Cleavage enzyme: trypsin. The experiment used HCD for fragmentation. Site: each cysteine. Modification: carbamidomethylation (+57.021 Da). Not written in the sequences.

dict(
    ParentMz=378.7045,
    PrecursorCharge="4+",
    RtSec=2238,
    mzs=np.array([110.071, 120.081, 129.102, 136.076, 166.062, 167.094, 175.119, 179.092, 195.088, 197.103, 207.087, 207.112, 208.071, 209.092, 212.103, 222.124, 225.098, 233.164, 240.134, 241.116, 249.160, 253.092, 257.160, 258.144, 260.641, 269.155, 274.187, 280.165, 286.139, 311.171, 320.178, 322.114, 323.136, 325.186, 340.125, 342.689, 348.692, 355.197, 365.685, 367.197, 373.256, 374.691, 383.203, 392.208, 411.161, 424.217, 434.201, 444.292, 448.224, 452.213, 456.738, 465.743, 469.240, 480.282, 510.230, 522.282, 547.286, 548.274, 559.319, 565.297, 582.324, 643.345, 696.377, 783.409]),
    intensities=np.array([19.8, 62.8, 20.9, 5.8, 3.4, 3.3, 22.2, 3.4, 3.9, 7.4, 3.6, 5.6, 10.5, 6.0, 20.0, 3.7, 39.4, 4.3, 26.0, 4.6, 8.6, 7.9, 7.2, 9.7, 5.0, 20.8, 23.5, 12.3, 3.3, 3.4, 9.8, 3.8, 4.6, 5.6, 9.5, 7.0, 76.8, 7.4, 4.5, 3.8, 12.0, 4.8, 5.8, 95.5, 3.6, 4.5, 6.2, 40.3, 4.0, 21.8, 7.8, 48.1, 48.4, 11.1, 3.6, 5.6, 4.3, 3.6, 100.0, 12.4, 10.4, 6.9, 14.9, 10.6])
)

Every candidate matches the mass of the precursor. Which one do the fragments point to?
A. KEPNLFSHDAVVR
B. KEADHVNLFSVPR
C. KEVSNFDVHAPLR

Result: A, KEPNLFSHDAVVR.

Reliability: near certain
Identified fragments: 110.071 (imm. H), 120.081 (imm. F), 175.119 (y1), 197.103 (int SH-CO), 207.087 (int SH-H2O), 212.103 (int PN), 225.098 (int SH), 240.134 (b2-H2O), 241.116 (b2-NH3), 253.092 (int HD), 257.160 (y2-NH3), 258.144 (b2), 274.187 (y2), 280.165 (y5^2), 286.139 (int DAV), 322.114 (int SHD-H2O), 325.186 (int PNL), 340.125 (int SHD), 348.692 (y6^2), 355.197 (b3), 373.256 (y3), 383.203 (y7-H2O^2), 392.208 (y7^2), 411.161 (int SHDA), 444.292 (y4), 452.213 (b4-NH3), 456.738 (y8-H2O^2), 465.743 (y8^2), 469.240 (b4), 522.282 (y9^2), 559.319 (y5), 565.297 (b5-NH3), 582.324 (b5), 696.377 (y6), 783.409 (y7)